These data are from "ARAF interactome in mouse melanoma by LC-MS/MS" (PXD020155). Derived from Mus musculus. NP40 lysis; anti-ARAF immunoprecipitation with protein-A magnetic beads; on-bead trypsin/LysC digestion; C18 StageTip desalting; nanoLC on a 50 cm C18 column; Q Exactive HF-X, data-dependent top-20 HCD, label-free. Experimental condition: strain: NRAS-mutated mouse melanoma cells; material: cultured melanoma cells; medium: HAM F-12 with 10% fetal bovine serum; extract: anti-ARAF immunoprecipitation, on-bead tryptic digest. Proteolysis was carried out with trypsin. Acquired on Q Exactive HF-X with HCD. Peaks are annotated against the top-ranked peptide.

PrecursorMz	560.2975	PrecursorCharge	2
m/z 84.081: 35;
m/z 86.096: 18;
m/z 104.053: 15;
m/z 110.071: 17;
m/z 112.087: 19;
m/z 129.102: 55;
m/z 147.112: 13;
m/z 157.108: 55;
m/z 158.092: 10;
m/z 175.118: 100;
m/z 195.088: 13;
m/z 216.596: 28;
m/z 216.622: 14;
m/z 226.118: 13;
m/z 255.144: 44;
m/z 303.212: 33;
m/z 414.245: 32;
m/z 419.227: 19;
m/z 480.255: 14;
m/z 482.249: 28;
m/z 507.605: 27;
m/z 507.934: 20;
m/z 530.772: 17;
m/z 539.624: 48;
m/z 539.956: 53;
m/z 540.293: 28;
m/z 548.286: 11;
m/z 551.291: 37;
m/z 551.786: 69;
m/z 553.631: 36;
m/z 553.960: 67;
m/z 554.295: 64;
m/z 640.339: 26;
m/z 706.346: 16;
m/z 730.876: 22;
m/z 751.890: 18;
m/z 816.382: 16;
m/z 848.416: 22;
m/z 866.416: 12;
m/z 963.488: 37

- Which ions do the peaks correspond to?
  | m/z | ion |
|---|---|
| 175.118 | y1 |
| 551.786 | parent-NH3++ |
| 157.108 | y1-H2O |
| 255.144 | y2-NH3 |
| 551.291 | parent-H2O++ |
| 963.488 | y9 |
| 414.245 | y4 |
| 482.249 | y9++ |
| 640.339 | y6 |
| 848.416 | b8 |
| 112.087 | immonium R-NH3 |
| 706.346 | b6 |
| 480.255 | b4 |
| 158.092 | y1-NH3 |

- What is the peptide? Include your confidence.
  RPPEPEAAPR [99%]

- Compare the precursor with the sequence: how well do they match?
  The error is -2.5 ppm relative to the theoretical m/z of 560.2989.

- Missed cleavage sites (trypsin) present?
  The peptide contains none.